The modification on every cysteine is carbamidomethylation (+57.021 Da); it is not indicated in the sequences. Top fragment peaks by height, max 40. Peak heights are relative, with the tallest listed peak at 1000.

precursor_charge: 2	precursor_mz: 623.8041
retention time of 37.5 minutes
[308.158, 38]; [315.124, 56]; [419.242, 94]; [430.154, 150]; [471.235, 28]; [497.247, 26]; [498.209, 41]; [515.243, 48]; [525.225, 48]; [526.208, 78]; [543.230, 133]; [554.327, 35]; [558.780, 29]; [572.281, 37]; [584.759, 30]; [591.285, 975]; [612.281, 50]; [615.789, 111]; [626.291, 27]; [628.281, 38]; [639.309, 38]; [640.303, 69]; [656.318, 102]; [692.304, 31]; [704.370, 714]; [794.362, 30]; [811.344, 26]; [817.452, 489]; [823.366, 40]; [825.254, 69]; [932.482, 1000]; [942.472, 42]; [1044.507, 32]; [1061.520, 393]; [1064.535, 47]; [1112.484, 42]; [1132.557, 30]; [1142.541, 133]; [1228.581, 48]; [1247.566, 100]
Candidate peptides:
1. NAEDLLGDLMR (99%)
Mods: none; Theoretical neutral mass: 1245.6023 Da; Matched intensity: 79%; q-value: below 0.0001; From protein: General negative regulator of transcription subunit 1 (PDIGIT_LOCUS13546, A0A9W4XTS3); Taxon: Periconia digitata; Measured neutral mass: 1245.594 Da; Order not shown by the fragments: G7-D8, L9-R11
Assignments:
m/z 315.124: b3+
m/z 419.242: y3+
m/z 430.154: b4+
m/z 515.243: a5+
m/z 525.225: b5-H2O+
m/z 526.208: b5-NH3+
m/z 543.230: b5+
m/z 591.285: y5+
m/z 656.318: b6+
m/z 704.370: y6+
m/z 811.344: b8-NH3+
m/z 817.452: y7+
m/z 932.482: y8+
m/z 1044.507: y9-NH3+
m/z 1061.520: y9+
m/z 1132.557: y10+

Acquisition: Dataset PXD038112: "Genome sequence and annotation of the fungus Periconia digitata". This sample is of Periconia digitata origin. Experimental condition: strain: Y3 (CNCM I-4278); material: mycelium. Proteins were proteolysed with trypsin. Acquisition was done on timsTOF Pro.